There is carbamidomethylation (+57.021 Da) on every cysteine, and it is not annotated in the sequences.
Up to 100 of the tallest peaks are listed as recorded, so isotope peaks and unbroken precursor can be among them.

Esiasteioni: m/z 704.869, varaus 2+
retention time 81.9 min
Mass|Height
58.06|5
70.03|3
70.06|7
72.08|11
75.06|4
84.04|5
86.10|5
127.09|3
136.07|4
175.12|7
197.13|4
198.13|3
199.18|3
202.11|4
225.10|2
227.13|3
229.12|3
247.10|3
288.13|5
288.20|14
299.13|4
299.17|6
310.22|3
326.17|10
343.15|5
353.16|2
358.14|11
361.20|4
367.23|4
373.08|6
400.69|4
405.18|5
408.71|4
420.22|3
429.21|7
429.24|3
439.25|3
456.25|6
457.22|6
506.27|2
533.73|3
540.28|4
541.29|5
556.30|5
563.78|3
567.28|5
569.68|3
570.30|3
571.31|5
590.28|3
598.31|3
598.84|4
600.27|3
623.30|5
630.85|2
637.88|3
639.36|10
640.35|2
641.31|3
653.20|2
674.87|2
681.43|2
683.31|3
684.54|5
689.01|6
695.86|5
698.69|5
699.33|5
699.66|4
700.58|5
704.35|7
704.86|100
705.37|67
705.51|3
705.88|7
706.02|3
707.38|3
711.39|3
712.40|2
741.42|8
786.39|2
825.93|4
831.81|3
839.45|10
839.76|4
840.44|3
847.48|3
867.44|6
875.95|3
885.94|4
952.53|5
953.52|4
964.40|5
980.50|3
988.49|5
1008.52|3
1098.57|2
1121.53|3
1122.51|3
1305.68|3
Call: MPEVIEAVHDLR
Conf.: very strong
Modifications: none; Chemical formula: C61H101N17O19S; Matched intensity: 48%; Cleavages seen: 8 of 11; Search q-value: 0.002; Species: Haloferax mediterranei; Precursor neutral mass: 1407.723 Da; Cleavage: one end was not made by the enzyme; Order not shown by the fragments: M1-E3, H9-D10
Identified fragments: {"175.12": "y(1)", "288.20": "y(2)", "540.28": "y(4)", "639.36": "y(5)", "839.45": "y(7)", "420.22": "y(7)^2", "952.53": "y(8)", "358.14": "b(3)", "457.22": "b(4)", "570.30": "b(5)", "699.33": "b(6)", "1121.53": "b(10)", "988.49": "b(9)-H2O", "695.86": "precursor-H2O^2", "704.86": "precursor^2", "439.25": "internal-PEVI", "70.06": "immonium P", "72.08": "immonium V", "84.04": "immonium E-H2O", "86.10": "immonium L/I", "705.37": "precursor^2 isotope"}

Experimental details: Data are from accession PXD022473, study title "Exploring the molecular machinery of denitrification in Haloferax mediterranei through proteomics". In terms of species, the sample is from Haloferax mediterranei ATCC 33500. Sample conditions: strain: R-4 (ATCC 33500); material: membrane fraction (detergent micelles); genotype: wild type; treatment: anaerobic with 50 mM nitrate (denitrifying); time: 6 days anaerobic incubation; medium: 20% salt water with 0.5% yeast extract; extract: Triton X-100 solubilised membrane proteins; method: reversed-phase peptide LC, positive ESI QTOF, Auto MS/MS. Cleavage enzyme: trypsin. Fragmentation was done with CID.